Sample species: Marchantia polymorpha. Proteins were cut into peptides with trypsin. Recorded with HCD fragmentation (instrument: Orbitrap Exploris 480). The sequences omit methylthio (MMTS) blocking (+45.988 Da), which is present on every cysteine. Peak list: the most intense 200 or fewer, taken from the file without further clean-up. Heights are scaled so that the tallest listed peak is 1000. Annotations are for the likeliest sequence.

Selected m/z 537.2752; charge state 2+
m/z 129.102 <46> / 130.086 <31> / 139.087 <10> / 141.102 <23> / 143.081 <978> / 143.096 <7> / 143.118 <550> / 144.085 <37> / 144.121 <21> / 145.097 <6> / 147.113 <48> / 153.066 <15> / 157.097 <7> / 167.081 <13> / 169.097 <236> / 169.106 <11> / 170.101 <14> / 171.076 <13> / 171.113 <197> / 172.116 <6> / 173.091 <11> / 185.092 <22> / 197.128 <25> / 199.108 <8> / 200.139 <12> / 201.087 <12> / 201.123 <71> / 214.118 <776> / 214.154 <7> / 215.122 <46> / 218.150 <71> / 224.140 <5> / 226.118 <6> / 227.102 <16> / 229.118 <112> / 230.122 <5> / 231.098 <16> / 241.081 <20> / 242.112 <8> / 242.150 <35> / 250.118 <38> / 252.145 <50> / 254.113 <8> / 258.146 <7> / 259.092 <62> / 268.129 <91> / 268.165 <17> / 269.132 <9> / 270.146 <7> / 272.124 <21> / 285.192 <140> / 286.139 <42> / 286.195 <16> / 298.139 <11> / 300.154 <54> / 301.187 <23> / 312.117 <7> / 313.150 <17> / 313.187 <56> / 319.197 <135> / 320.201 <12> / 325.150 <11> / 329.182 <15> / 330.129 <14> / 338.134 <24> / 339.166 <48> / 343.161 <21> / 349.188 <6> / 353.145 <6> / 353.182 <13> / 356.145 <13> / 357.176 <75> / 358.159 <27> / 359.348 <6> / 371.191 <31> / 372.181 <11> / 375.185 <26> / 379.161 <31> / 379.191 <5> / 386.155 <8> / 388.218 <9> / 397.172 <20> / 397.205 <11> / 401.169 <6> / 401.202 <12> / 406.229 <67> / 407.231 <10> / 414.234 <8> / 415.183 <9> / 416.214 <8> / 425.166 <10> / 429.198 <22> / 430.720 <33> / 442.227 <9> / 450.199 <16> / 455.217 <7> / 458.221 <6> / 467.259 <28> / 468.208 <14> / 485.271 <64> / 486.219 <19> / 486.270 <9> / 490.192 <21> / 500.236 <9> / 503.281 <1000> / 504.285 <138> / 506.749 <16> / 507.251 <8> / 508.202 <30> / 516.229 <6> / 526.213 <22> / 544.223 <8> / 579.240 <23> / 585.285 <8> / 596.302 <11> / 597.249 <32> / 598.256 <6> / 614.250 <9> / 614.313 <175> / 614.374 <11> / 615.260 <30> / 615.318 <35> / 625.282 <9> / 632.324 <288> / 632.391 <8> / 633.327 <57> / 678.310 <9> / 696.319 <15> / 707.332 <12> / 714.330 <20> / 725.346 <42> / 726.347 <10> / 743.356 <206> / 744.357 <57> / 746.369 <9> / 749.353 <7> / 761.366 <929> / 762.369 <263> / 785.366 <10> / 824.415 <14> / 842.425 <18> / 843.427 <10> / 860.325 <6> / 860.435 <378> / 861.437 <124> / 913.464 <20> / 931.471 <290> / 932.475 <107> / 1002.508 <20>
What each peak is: 503.281 y(5)+; 143.081 b(2)+; 761.366 y(7)+; 214.118 b(3)+; 143.118 int. AV-CO; 860.435 y(8)+; 931.471 y(9)+; 632.324 y(6)+; 762.369 y(7)+ 13C; 743.356 y(7)-H2O+; 171.113 int. AV; 614.313 y(6)-H2O+; 285.192 a(4)+; 504.285 y(5)+ 13C; 319.197 y(3)+; 861.437 y(8)+ 13C; 229.118 int. VE; 932.475 y(9)+ 13C; 268.129 int. PST-H2O; 357.176 int. PSTA; 218.150 y(2)+; 201.123 y(2)-NH3+; 406.229 y(4)+; 485.271 y(5)-H2O+; 259.092 int. EE; 633.327 y(6)+ 13C; 744.357 y(7)-H2O+ 13C; 313.187 b(4)+; 300.154 int. AVE; 252.145 y(5)++; 147.113 y(1)+; 215.122 b(3)+ 13C; 129.102 y(1)-H2O+; 286.139 int. PST; 144.085 b(2)+ 13C; 615.318 y(6)-H2O+ 13C; 242.150 int. AAV; 430.720 y(8)++; 130.086 y(1)-NH3+; 371.191 int. AAVE; 358.159 int. VEE; 338.134 int. EEP-H2O; 301.187 y(3)-H2O+; 429.198 int. AVEE; 185.092 int. PS; 144.121 int. AV-CO 13C; 1002.508 y(10)+; 913.464 y(9)-H2O+; 241.081 int. EE-H2O; 842.425 y(8)-H2O+; 286.195 a(4)+ 13C; 231.098 int. EE-CO; 227.102 int. EP; 167.081 int. PS-H2O; 356.145 int. EEP; 200.139 y(2)-H2O+; 320.201 y(3)+ 13C; 173.091 int. TA; 372.181 y(7)-H2O++; 407.231 y(4)+ 13C; 843.427 y(8)-H2O+ 13C; 486.270 y(5)-H2O+ 13C; 415.183 int. EPST; 388.218 y(4)-H2O+; 442.227 b(5)+; 269.132 int. PST-H2O 13C; 199.108 int. EP-CO; 414.234 a(5)+; 157.097 int. PS-CO; 455.217 int. VEEP; 172.116 int. AV 13C; 145.097 int. TA-CO; 230.122 int. VE 13C
Call: AAAVEEPSTAK [very high]
Molecular formula: C45H76N12O18
Monoisotopic mass: 1072.5401 Da
Mass error: -3.9 ppm
Matched intensity: 87%
Bonds covered: 10 of 10
Observed mass: 1072.536 Da
Order taken from the database: none